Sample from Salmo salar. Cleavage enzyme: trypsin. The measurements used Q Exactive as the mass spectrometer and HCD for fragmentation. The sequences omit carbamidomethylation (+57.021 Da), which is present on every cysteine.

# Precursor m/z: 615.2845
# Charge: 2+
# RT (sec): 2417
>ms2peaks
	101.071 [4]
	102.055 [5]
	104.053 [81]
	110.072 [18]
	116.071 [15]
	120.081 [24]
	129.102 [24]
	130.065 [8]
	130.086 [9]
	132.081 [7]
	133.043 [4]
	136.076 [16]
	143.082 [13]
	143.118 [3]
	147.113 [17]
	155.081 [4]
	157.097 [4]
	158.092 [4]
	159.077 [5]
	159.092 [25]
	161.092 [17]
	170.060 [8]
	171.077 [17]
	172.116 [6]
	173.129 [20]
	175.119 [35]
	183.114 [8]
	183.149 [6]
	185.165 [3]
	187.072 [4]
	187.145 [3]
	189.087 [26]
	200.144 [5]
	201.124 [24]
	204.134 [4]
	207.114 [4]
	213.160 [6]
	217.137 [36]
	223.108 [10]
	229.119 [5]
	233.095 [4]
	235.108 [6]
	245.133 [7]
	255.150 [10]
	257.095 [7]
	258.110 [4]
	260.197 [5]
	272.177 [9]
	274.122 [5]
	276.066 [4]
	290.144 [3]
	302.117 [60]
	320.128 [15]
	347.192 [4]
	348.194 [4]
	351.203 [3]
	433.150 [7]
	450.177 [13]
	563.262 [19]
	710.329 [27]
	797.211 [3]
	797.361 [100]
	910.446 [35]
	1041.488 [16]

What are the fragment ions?
y1 +R = 175.119; y2 +D = 290.144; y3 +C = 450.177; y4 +L = 563.262; y5 +F = 710.329; y6 +S = 797.361; y7 +I = 910.446; y8 +M = 1041.488; b2 +ST = 189.087; b3 +M = 320.128; y1-17 = 158.092; y3-17 = 433.150; b2-18 = 171.077; b3-18 = 302.117; a2 = 161.092; IS-28 internal = 173.129; IS-18 internal = 183.114; IS internal = 201.124; SF-28 internal = 207.114; MI-28 internal = 217.137; TM internal = 233.095; SF internal = 235.108; MI internal = 245.133; LC internal = 274.122; CD internal = 276.066; ISF internal = 348.194; M immonium = 104.053; F immonium = 120.081; C(cam) immonium = 133.043

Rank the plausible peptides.
#1 STMISFLCDR (very high)